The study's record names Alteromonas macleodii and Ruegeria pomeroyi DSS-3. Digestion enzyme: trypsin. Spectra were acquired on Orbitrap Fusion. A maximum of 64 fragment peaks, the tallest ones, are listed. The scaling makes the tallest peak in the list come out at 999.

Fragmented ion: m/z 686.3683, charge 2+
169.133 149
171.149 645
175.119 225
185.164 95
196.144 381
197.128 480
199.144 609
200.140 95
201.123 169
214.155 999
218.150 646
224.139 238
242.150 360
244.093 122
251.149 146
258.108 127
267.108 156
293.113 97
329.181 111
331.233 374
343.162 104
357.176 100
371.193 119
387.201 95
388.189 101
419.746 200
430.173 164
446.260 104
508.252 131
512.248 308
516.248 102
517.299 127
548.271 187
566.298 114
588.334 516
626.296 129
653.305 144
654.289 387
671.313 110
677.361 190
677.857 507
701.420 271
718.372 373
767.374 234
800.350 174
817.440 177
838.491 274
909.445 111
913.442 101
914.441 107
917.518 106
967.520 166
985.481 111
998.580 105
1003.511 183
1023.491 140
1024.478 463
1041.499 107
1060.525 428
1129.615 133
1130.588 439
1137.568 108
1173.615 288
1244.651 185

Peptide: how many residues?
Number of residues: 12.

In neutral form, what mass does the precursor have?
Neutral mass: 1370.722 Da; formula: (m/z − 1.00728) × 2.

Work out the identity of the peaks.
218.15 y2+ +AK, 331.23 y3+ +L, 446.26 y4+ +D, 517.30 y5+ +A, 588.33 y6+ +A, 701.42 y7+ +L, 419.75 y8++ +H, 967.52 y9+ +E, 1130.59 y10+ +Y, 242.15 b2+ +QI, 671.31 b5+ +YEH, 1041.50 b9+, 200.14 y2-H2O+, 201.12 y2-NH3+, 224.14 b2-H2O+, 387.20 b3-H2O+, 388.19 b3-NH3+, 516.25 b4-H2O+, 653.31 b5-H2O+, 654.29 b5-NH3+, 767.37 b6-NH3+, 909.45 b8-NH3+, 1023.49 b9-H2O+, 1024.48 b9-NH3+, 512.25 b9-H2O++, 1137.57 b10-NH3+, 214.16 a2+, 677.36 prec-H2O++, 677.86 prec-NH3++, 251.15 int. HL, 258.11 int. AAD, 267.11 int. EH, 293.11 int. YE, 371.19 int. LAAD, 430.17 int. YEH

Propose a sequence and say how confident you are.
QIYEHLAADLAK (confidence 99%)
Further peaks fit a co-eluting peptide: VVIGGEVGLSDQAK/2 at m/z 686.37, with 199.14 b2+, 548.27 y5+, 718.37 y7+, 817.44 y8+, 1003.51 y10+, 1060.53 y11+, 1173.62 y12+